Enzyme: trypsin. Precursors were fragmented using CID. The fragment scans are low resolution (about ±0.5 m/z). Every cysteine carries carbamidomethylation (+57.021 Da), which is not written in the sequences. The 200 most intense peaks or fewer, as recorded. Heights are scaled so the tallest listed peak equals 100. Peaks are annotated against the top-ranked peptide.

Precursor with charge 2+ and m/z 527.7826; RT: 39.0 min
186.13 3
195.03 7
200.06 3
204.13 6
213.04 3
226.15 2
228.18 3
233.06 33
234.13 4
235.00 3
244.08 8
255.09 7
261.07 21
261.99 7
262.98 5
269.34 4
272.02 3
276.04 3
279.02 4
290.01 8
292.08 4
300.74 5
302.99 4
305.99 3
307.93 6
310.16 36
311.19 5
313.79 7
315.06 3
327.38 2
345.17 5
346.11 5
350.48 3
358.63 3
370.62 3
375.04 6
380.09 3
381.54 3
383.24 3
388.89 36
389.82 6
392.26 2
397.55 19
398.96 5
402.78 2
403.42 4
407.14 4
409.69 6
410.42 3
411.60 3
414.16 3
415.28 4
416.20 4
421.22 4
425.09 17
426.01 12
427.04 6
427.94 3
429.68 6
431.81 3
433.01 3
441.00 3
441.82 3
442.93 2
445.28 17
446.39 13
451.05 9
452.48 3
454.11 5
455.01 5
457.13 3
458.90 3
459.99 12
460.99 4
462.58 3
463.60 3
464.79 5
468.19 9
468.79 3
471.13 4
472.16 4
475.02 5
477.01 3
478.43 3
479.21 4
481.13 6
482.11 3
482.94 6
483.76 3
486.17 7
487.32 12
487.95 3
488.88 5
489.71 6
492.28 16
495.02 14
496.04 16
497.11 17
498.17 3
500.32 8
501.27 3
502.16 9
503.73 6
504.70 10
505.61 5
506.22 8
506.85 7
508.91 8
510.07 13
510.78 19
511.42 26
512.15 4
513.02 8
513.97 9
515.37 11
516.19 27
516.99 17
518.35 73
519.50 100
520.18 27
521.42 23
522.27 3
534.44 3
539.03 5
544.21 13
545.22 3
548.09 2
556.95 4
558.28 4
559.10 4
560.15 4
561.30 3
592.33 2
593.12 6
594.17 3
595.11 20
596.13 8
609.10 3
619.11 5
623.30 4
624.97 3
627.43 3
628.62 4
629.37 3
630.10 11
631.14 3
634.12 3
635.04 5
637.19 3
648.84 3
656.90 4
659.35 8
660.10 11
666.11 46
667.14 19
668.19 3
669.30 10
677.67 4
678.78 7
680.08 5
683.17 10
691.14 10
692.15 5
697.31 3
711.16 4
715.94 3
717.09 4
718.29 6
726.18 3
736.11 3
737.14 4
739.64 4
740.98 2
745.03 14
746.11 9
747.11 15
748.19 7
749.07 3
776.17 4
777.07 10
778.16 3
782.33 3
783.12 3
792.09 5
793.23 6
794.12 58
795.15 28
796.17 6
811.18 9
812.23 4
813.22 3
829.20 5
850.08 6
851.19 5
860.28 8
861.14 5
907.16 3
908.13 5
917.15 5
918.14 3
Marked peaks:
m/z 310.16: y2
m/z 425.09: y3
m/z 595.11: y5
m/z 666.11: y6
m/z 794.12: y7
m/z 397.55: y7^2
m/z 261.07: b2
m/z 388.89: b3
m/z 459.99: b4
m/z 630.10: b6
m/z 745.03: b7
m/z 233.06: a2
m/z 518.35: precursor-H2O^2
m/z 519.50: precursor-NH3^2
m/z 389.82: b3+i
m/z 460.99: b4+i
m/z 596.13: y5+i
m/z 631.14: b6+i
m/z 667.14: y6+i
m/z 795.15: y7+i
First choice: FLQAAVDYK - 99%
Modifications: none | Mass error: +1.1 ppm | Matched intensity: 35% | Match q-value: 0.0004 | Residues the ladder does not order: F1-L2, A5-V6, Y8-K9